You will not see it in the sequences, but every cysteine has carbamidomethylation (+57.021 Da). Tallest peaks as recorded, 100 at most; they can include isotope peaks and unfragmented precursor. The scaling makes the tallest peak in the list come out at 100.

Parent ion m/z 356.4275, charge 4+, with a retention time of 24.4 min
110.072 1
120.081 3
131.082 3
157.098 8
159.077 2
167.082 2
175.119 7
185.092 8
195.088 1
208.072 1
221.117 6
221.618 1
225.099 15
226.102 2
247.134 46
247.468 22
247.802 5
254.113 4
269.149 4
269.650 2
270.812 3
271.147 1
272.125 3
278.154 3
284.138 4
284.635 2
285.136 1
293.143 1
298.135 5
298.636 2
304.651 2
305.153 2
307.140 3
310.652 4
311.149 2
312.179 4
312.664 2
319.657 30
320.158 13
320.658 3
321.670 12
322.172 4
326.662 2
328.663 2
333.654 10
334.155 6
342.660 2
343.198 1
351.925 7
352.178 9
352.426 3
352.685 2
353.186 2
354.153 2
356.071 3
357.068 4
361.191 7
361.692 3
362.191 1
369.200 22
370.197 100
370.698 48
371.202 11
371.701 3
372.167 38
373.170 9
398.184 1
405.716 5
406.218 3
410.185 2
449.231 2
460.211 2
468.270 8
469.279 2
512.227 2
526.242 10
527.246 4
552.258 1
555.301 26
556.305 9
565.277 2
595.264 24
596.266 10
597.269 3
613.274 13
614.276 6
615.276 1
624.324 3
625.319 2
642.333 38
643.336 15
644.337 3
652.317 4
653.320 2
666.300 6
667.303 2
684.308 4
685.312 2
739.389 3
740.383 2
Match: SHFPGSAPSSVGHR 0.99
Modified residues: none
Bond coverage: 11 of 13
Protein match: Probable G-protein coupled receptor 156 (GPR156, Q8NFN8)
Protein's organism: Homo sapiens
Residues the ladder does not order: S1-H2, P4-G5
Peak identities:
  370.197 y7^2
  370.698 y7^2 M+1
  247.134 y7^3
  642.333 y6
  372.167 b3
  555.301 y5
  595.264 b6-H2O
  369.200 y3
  247.468 y7^3 M+1
  643.336 y6 M+1
  225.099 b2
  613.274 b6
  321.670 y6^2
  371.202 y7^2 M+2
  333.654 b7-H2O^2
  596.266 b6-H2O M+1
  526.242 b5
  352.178 parent-H2O^4 M+1
  373.170 b3 M+1
  556.305 y5 M+1
  468.270 y4
  157.098 int VG
  185.092 int PS
  175.119 y1
  351.925 parent-H2O^4
  361.191 y7-H2O^2
  614.276 b6 M+1
  666.300 b7-H2O
  334.155 b7-H2O^2 M+1
  247.802 y7^3 M+2
  405.716 y8^2
  298.135 b6-H2O^2
  322.172 y6^2 M+1
  269.149 y5-H2O^2
  312.179 y2
  684.308 b7
  254.113 int PSS-H2O
  527.246 b5 M+1
  307.140 b6^2
  739.389 y7
  120.081 imm F
  644.337 y6 M+2
  406.218 y8^2 M+1
  624.324 y6-H2O
  272.125 int PSS
  361.692 y7-H2O^2 M+1
  352.426 parent-H2O^4 M+2
  131.082 int SA-CO
  278.154 y5^2
  270.812 y8^3
  597.269 b6-H2O M+2
  371.701 y7^2 M+3
  298.636 b6-H2O^2 M+1
  667.303 b7-H2O M+1
  342.660 b7^2
  565.277 int PSSVGH
  685.312 b7 M+1
  354.153 b3-H2O
  226.102 b2 M+1
  159.077 int SA
  312.664 y6-H2O^2
  269.650 y5-H2O^2 M+1
  449.231 y9^2
  167.082 int PS-H2O
  271.147 y8^3 M+1
  110.072 imm H
  615.276 b6 M+2
  195.088 int GH
  285.136 int HF
  362.191 y7-H2O^2 M+2

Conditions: organism=Homo sapiens. Protein cleavage by trypsin. The data were collected using HCD fragmentation.